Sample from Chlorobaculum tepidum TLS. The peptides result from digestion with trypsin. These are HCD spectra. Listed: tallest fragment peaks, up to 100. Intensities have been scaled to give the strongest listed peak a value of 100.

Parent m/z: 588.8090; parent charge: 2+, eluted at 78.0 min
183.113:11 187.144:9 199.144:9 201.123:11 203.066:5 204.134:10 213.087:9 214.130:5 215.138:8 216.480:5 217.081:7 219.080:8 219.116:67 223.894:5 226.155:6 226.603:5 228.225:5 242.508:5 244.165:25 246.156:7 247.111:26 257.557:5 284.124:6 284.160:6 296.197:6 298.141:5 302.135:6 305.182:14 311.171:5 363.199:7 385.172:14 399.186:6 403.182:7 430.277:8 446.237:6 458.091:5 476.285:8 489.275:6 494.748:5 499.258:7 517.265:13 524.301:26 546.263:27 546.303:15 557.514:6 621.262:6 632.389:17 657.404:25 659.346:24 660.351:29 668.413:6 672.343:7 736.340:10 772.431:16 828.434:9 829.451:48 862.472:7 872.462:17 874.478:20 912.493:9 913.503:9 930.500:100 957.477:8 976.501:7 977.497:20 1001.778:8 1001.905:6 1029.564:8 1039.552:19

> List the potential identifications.
M[Oxidation]VTGDNLAIAR
Confidence in the match: good, 90%
Other possibilities: none in contention

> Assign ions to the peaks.
930.500 y9; 219.116 a2; 829.451 y8; 247.111 b2; 657.404 y6; 772.431 y7; 183.113 b2-CH4SO; 913.503 y9-H2O 13C; 912.493 y9-H2O; 1029.564 y10; 430.277 y4; 246.156 y2; 284.160 b3-CH4SO
Likely interfering peptide: SDVTLIGAGGER/2 at m/z 587.81, with 203.066 b2; 302.135 b3; 403.182 b4; 546.263 y6; 659.346 y7